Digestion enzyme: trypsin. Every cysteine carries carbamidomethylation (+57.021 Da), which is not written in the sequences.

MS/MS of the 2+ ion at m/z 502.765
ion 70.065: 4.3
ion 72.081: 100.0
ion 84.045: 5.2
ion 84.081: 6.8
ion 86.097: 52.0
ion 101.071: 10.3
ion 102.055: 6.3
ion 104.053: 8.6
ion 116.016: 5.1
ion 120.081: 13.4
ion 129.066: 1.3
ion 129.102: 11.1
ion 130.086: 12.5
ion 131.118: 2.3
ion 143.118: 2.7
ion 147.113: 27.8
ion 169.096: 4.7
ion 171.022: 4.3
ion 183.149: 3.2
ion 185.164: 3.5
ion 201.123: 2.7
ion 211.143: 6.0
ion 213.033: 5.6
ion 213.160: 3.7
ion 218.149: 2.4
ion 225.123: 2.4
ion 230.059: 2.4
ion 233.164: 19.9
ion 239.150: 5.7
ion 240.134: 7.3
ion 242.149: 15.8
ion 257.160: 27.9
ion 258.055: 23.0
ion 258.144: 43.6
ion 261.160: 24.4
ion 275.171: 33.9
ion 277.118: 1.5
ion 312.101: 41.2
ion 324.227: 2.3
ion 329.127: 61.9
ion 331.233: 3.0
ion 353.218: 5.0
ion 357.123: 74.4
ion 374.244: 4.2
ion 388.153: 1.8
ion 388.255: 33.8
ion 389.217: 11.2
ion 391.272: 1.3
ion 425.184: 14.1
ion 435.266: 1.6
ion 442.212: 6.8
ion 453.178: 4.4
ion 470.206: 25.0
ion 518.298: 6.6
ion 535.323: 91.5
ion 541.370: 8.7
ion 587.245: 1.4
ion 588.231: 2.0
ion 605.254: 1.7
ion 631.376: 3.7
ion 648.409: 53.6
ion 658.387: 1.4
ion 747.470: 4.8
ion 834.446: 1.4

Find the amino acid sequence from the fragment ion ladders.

The precursor at m/z 502.765, charge 2+, has a neutral mass of 1003.515 Da.

Reading the y ions from the C-terminus, with water plus a proton (19.018) as the start:
y1 147.113: +128.095 = K
y2 275.171: +128.058 = Q
y3 388.255: +113.084 = L/I
y4 535.323: +147.068 = F
y5 648.409: +113.086 = L/I
y6 747.470: +99.061 = V
From the final y ion to the full peptide (MH+): 257.05 = a gap, not read here

With a proton (1.007) as the starting point, the b ladder from the N-terminus reads:
b? 258.055: +257.048 = a gap, not read here
b? 357.123: +99.068 = V
b? 470.206: +113.083 = L/I

Putting the steps together: <gap 257.048>VLFLQK. This is not a full sequence. Any L could be I.

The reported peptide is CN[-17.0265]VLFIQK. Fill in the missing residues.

257.048 Da is C[+57.0215]N[-17.0265], whose residues add up to 257.047.
The peptide's calculated mass is 1003.516 Da.

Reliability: 0.90
Peak assignments:
- 147.113: y1
- 275.171: y2
- 388.255: y3
- 535.323: y4
- 648.409: y5
- 747.470: y6
- 374.244: y6^2
- 258.055: b2
- 357.123: b3
- 470.206: b4
- 129.102: y1-18
- 130.086: y1-17
- 257.160: y2-18
- 258.144: y2-17
- 518.298: y4-17
- 631.376: y5-17
- 453.178: b4-17
- 230.059: a2
- 329.127: a3
- 442.212: a4
- 185.164: internal-VL-28
- 213.160: internal-VL
- 233.164: internal-LF-28
- 242.149: internal-IQ
- 261.160: internal-LF
- 389.217: internal-FIQ
- 72.081: imm(V)
- 84.045: imm(Q-17)
- 84.081: imm(K-17)
- 86.097: imm(L/I)
- 101.071: imm(Q)
- 120.081: imm(F)